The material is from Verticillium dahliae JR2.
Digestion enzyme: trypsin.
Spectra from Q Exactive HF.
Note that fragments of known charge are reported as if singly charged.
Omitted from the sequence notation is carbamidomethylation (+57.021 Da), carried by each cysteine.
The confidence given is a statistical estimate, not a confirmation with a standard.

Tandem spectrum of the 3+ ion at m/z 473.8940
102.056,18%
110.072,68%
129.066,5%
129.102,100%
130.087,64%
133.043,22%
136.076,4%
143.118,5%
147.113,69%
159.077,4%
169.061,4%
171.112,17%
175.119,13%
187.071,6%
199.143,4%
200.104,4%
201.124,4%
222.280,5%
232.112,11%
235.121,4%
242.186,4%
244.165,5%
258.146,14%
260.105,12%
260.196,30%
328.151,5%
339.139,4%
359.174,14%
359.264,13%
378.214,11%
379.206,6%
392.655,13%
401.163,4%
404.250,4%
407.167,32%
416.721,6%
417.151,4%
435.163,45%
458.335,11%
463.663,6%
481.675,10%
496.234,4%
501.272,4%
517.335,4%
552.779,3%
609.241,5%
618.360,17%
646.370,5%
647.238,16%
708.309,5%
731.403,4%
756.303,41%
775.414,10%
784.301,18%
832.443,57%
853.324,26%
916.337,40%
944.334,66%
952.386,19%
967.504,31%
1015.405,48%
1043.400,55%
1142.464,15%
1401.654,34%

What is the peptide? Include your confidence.
EGEHPDHCVVIK
Certainty: 0.99
Close rivals: none

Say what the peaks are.
147.11 [y1] | 260.20 [y2] | 359.26 [y3] | 458.34 [y4] | 618.36 [y5] | 378.21 [y6 2+] | 967.50 [y8] | 552.78 [y9 2+] | 187.07 [b2] | 481.68 [b8 2+] | 129.10 [y1-H2O] | 130.09 [y1-NH3] | 242.19 [y2-H2O] | 169.06 [b2-H2O] | 435.16 [b4-H2O] | 647.24 [b6-H2O] | 784.30 [b7-H2O] | 392.66 [b7-H2O 2+] | 944.33 [b8-H2O] | 1043.40 [b9-H2O] | 1142.46 [b10-H2O] | 102.06 [a1] | 159.08 [a2] | 199.14 [VV internal] | 232.11 [CV-CO internal] | 235.12 [HP internal] | 260.11 [CV internal] | 359.17 [CVV internal] | 496.23 [HCVV internal] | 609.24 [PDHCV internal] | 708.31 [PDHCVV internal] | 110.07 [imm. H] | 133.04 [imm. C(cam)]

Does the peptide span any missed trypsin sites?
None present.

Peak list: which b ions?
b2 and b8.

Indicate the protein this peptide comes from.
inositol-3-phosphate synthase (BJF96_g7041, A0AA45AJT6), residues 405 to 416 (not unique: other genes encoding it, 1).